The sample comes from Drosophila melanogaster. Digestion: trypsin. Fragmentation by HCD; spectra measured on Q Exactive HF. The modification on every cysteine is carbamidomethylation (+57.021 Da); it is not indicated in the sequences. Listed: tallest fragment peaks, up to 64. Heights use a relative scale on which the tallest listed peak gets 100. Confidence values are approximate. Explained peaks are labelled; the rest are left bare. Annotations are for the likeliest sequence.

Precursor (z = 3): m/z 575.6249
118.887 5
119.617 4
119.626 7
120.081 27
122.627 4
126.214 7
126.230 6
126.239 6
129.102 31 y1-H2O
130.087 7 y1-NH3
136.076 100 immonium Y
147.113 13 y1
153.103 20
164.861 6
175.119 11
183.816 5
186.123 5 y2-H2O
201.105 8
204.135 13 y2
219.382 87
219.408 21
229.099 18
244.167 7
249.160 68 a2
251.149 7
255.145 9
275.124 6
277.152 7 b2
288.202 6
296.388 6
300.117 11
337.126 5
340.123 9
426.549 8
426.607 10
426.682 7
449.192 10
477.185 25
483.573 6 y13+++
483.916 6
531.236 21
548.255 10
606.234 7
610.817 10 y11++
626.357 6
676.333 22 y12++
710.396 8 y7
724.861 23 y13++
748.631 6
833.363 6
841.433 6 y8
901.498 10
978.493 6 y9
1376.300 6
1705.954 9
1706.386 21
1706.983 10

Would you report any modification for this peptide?
No, none to report.

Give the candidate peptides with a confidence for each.
LYPMIEHMHANLAGK
Match confidence: near certain
Other candidates: nothing close